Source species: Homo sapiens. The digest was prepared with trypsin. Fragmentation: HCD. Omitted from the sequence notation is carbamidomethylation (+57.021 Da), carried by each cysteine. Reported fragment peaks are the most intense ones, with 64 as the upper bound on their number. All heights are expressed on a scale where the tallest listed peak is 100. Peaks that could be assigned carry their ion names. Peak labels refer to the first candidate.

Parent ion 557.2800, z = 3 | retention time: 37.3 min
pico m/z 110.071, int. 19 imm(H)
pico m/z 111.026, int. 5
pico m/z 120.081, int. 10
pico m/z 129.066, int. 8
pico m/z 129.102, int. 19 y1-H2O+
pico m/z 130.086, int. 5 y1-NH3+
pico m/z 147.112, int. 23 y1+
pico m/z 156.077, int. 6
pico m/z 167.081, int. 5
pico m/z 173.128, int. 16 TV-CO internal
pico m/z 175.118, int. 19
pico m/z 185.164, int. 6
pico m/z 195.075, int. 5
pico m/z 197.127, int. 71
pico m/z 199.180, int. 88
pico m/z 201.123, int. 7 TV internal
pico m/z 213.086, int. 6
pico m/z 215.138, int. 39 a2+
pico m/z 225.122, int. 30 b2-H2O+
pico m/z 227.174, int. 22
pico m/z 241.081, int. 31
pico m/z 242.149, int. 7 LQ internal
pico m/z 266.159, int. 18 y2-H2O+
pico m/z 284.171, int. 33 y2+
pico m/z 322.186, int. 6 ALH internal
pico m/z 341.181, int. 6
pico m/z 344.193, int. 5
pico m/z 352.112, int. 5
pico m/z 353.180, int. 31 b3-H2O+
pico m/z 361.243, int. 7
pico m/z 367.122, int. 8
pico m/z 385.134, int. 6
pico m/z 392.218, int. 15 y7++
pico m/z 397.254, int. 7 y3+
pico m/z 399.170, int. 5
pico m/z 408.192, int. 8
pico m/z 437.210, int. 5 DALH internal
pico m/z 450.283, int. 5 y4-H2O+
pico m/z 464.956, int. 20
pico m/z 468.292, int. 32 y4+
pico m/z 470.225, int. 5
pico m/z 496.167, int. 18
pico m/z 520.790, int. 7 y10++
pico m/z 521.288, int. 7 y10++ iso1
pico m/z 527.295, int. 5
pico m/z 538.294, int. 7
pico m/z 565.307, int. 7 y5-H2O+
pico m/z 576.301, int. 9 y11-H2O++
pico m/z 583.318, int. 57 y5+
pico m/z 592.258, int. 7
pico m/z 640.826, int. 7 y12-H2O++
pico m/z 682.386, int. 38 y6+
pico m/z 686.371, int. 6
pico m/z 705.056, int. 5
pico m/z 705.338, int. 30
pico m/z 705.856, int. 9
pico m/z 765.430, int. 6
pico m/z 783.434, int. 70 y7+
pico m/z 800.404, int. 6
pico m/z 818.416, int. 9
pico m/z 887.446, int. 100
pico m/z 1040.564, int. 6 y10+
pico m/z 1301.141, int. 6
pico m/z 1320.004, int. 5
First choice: ELQEESGLTVDALHK isolated at M+1
Posterior probability: 70%
Other contenders: ELQ[+0.9840]EESGLTVDALHK 20%
A deamidated peptide is hard to tell from a heavier isotope of the unmodified one.